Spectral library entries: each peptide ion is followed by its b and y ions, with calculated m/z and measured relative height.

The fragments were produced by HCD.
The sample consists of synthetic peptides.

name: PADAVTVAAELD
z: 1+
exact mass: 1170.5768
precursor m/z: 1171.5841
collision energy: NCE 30
#m/z (Th)	height	Ion
169.10	5	b2
284.12	49	b3
355.16	100	b4
454.23	72	b5
555.28	42	b6
654.35	16	b7
725.38	24	b8
796.42	10	b9
925.46	13	b10

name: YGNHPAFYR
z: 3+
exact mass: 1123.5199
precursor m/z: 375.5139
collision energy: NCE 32
#m/z (Th)	height	Ion
175.12	19	y1
221.09	2	b2
327.17	10	y5^2
338.18	7	y2
395.70	8	y6^2
481.24	4	y8^2
485.25	14	y3
556.29	23	y4
653.34	100	y5
790.40	2	y6

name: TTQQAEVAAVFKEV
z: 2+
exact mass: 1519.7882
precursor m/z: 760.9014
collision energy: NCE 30
#m/z (Th)	height	Ion
203.10	35	b2
375.22	72	y3
459.22	29	b4
522.29	100	y4
530.26	22	b5
621.36	34	y5
659.30	18	b6
659.85	15	y12^2
692.40	39	y6
758.37	10	b7
763.43	65	y7
829.41	14	b8
862.50	43	y8
900.44	27	b9
991.55	56	y9
999.51	14	b10
1062.58	70	y10
1190.64	44	y11
1318.70	19	y12

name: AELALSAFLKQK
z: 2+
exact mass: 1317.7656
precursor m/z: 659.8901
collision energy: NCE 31
#m/z (Th)	height	Ion
147.11	14	y1
201.09	100	b2
275.17	18	y2
314.17	94	b3
385.21	61	b4
403.27	26	y3
411.25	5	y7^2
467.79	14	y8^2
498.29	8	b5
503.31	21	y9^2
516.35	15	y4
559.85	49	y10^2
585.32	5	b6
624.37	7	y11^2
656.36	3	b7
663.42	20	y5
734.46	25	y6
821.49	77	y7
934.57	50	y8
1005.61	38	y9
1044.61	2	b10
1118.69	17	y10
1172.67	3	b11

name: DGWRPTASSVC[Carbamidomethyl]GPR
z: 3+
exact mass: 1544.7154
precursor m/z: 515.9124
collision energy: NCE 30
#m/z (Th)	height	Ion
173.06	3	b2
175.12	14	y1
245.12	34	y4^2
272.17	7	y2
294.65	4	y5^2
329.19	29	y3
381.68	2	y7^2
489.22	100	y4
515.24	13	b4
516.25	60	y10^2
588.29	25	y5
594.30	19	y11^2
675.32	24	y6
687.34	16	y12^2
713.34	8	b6
715.85	4	y13^2
762.36	21	y7
784.37	18	b7
833.39	4	y8
871.41	11	b8
934.44	3	y9
958.44	19	b9
1057.51	3	b10

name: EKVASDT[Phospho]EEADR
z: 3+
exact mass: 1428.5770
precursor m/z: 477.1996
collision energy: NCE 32
#m/z (Th)	height	Ion
175.12	28	y1
258.14	7	b2
290.15	22	y2
357.21	8	b3
361.18	75	y3
428.25	4	b4
490.23	100	y4
515.28	5	b5
619.27	24	y5
630.31	22	b6